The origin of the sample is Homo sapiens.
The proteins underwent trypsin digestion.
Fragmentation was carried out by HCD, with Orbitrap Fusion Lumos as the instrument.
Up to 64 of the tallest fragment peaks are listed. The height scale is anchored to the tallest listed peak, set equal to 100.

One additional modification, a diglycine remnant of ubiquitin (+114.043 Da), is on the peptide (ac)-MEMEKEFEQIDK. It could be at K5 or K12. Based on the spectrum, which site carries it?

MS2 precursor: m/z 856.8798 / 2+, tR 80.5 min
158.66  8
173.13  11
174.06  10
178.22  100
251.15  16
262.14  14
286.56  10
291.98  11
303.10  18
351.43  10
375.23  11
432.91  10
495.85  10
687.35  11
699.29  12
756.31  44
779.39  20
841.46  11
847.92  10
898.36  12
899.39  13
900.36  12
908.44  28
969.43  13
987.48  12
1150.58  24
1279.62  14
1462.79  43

K5 bears the modification, and the peptide is (ac)-MEMEK(gg)EFEQIDK. There is a fit between y2 at 262.14, y6 at 779.39 and y7 at 908.44 and K5, and none between y2 at 262.14, y6 at 779.39 and y7 at 908.44 and K12.

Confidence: high
Fragment ions: 174.06 [b1] | 262.14 [y2] | 303.10 [b2] | 375.23 [y3] | 779.39 [y6] | 908.44 [y7] | 1150.58 [y8] | 1279.62 [y9]